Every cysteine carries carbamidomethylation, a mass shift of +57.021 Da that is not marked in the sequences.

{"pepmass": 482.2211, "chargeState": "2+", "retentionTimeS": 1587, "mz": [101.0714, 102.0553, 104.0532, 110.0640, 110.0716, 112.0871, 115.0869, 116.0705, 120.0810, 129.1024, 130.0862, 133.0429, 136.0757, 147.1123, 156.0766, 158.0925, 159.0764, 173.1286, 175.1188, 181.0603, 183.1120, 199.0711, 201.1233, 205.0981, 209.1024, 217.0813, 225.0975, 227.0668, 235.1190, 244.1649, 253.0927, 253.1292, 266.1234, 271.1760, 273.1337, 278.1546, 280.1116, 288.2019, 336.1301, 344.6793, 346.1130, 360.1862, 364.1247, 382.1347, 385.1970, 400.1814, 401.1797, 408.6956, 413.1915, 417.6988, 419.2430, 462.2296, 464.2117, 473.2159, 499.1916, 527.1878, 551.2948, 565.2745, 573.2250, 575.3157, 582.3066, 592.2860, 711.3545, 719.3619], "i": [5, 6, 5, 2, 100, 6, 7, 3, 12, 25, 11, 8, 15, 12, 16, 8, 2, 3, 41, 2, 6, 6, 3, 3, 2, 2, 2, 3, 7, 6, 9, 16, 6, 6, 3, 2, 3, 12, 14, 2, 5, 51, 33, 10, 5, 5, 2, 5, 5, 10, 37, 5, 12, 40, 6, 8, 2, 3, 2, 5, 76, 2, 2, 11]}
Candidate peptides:
#1 EDHYMLR - 0.99
PTMs: none; Intensity explained: 67%; Bonds covered: 6 of 6; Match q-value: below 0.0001; From protein: Integrin beta-4 (ITGB4, P16144); Measured neutral mass: 962.428 Da; Residues whose order the peaks leave open: none
Peak annotations: 175.1188 y1; 288.2019 y2; 419.2430 y3; 582.3066 y4; 719.3619 y5; 360.1862 y5++; 417.6988 y6++; 382.1347 b3; 158.0925 y1-NH3; 271.1760 y2-NH3; 565.2745 y4-NH3; 408.6956 y6-H2O++; 227.0668 b2-H2O; 364.1247 b3-H2O; 527.1878 b4-H2O; 102.0553 a1; 217.0813 a2; 473.2159 prec-H2O++; 225.0975 DH-CO internal; 253.0927 DH internal; 104.0532 immonium M; 110.0716 immonium H; 112.0871 immonium R-NH3; 136.0757 immonium Y

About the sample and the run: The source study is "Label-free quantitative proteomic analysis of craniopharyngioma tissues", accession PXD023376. Source organism: Homo sapiens. Frozen tumor tissue digested with trypsin; label-free nanoLC-MS/MS on Ultimate 3000 RSLC with EASY-Spray C18 50 cm column coupled to Q Exactive Plus, data-dependent top-15 HCD acquisition. Protease for the digest: trypsin. Acquisition details: instrument Q Exactive Plus, fragmentation HCD.